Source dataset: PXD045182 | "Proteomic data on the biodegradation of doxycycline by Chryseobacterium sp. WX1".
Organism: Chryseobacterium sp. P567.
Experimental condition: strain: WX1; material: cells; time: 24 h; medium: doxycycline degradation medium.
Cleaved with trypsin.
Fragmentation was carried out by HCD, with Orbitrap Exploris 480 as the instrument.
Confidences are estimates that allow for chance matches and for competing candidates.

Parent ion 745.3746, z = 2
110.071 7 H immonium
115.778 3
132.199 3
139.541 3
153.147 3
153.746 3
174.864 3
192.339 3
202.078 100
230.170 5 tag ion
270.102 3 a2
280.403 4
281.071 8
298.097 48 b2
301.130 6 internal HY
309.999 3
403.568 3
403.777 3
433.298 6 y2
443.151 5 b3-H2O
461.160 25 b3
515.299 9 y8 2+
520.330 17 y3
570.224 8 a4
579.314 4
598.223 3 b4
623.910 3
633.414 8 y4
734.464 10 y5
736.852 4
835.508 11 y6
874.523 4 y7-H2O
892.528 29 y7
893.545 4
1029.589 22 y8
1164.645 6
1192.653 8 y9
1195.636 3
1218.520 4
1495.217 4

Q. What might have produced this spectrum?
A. C(cam)HYHGTTISGK(tmt)
Confidence: very high
Close rivals: none in contention

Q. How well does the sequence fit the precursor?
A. Compared with the calculated m/z (745.3746), the error amounts to 0.0 ppm.

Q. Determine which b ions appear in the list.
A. b2, b3 and b4.

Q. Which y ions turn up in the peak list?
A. y2, y3, y4, y5, y6, y7, y8 and y9.

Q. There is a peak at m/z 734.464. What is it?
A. The peak at m/z 734.464 is the ion y5, which here means the last 5 residues (TISGK), charge 1+.